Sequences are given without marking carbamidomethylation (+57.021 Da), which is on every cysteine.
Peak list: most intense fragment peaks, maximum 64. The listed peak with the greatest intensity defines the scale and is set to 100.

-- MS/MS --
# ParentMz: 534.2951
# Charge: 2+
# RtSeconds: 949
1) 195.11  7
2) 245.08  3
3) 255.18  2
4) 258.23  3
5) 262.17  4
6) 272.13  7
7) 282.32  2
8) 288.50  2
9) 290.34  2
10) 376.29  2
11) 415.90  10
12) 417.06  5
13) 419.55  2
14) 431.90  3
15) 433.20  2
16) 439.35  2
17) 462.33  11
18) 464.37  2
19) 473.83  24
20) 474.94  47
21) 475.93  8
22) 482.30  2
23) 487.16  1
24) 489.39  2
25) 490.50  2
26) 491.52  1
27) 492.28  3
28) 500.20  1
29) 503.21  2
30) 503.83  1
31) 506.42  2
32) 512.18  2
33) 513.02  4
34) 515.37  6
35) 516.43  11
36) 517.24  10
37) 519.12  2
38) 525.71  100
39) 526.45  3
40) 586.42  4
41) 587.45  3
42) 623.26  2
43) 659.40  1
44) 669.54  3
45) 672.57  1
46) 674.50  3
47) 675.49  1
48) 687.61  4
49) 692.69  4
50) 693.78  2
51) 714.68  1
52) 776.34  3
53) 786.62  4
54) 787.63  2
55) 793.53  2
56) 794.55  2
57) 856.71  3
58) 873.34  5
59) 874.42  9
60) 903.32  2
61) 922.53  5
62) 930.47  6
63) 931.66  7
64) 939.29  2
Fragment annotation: 586.42 [y5], 687.61 [y6 +T], 786.62 [y7 +V], 930.47 [y9 +GS], 195.11 [b2 +HG], 258.23 [y2-NH3], 669.54 [y6-H2O], 674.50 [b7-H2O], 525.71 [precursor-H2O^2], 675.49 [b7-H2O iso1], 787.63 [y7 iso1]
Sequence: HGSVTPLTQK
Match confidence: 0.99
Competing matches: -
Modifications: none
Formula: C46H78N14O15
Mass error: -1.4 ppm
Explained intensity: 35%
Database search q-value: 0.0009
Measured neutral mass: 1066.576 Da

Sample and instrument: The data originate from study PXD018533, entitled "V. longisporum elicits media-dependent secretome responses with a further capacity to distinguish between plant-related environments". Sample from Verticillium longisporum. Sample conditions: strain: Vl43; material: culture supernatant (exoproteome); medium: simulated xylem medium; time: 4 days in test medium after 4 days pre-culture. Peptides were generated by digestion with trypsin. Fragmentation: CID; instrument: LTQ Orbitrap Velos. Fragment m/z values are accurate only to about 0.5.